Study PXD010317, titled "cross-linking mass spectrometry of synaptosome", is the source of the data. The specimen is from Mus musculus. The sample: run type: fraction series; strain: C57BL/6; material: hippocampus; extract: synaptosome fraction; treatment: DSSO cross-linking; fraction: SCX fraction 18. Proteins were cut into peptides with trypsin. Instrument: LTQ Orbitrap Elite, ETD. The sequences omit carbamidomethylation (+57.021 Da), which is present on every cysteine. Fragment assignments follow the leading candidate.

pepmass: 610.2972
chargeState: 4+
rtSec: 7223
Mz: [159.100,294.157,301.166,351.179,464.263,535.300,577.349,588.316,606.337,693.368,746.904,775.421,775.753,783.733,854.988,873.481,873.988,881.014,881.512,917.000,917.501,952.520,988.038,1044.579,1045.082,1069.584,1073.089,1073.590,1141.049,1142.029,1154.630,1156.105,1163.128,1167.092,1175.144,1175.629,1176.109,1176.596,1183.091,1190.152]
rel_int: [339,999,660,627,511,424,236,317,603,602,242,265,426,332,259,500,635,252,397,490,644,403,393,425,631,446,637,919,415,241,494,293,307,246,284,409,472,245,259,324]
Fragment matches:
  159.100 z1
  577.349 z10++
  1141.049 c19++
First choice: SNCM[Oxidation]DCLDRTNVIQSLLARR
Reliability: weak, 60%
Could also be: none
Observed mass: 2437.160 Da